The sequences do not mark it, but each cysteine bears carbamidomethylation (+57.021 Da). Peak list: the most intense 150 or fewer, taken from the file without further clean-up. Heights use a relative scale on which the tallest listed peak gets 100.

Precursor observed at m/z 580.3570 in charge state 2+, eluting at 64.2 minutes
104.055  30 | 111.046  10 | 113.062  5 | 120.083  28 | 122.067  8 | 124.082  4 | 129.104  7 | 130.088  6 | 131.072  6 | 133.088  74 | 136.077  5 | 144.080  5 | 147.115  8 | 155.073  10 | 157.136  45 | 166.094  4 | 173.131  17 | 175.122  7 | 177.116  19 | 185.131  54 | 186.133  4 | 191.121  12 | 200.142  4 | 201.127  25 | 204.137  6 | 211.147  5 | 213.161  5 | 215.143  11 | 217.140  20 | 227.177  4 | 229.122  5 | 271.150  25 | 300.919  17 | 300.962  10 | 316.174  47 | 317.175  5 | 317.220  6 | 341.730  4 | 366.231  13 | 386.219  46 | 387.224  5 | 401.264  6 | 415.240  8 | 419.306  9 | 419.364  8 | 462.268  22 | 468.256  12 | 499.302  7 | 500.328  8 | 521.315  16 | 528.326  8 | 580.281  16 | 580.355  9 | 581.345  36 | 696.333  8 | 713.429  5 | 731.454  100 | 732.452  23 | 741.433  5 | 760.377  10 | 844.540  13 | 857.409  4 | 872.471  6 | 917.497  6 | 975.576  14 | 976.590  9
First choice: ALMIPIFGIGK
ID confidence: 0.99
Close rivals: none in contention
PTMs: none | Calculated monoisotopic mass: 1158.6835 Da | Explained intensity: 45% | Cleavages seen: 7 of 10 | From protein: ABC transporter permease (CKN69_10935, A0A2R8A0P7) | Position in protein: 68-78 | Observed mass: 1158.699 Da | Peptide ends: one end was not made by the enzyme
Peak assignments:
ion	m/z
y1	147.115
y2	204.137
y3	317.220
y5	521.315
y7	731.454
y7²⁺	366.231
y8	844.540
y9	975.576
b2	185.131
b3	316.174
y1-H2O	129.104
y1-NH3	130.088
a2	157.136
precursor²⁺	580.355
int. IP	211.147
int. PIFG	415.240
int. PIFGI	528.326
imm(M)	104.055
imm(F)	120.083
b2 isotope	186.133
b3 isotope	317.175
y7 isotope	732.452

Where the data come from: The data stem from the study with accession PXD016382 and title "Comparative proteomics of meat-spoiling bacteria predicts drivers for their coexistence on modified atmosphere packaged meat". Sample details: material: bacterial cells; medium: meat simulation medium; time: exponential growth phase. Enzyme used for proteolysis: trypsin. Spectra were recorded on Q Exactive HF-X using HCD fragmentation.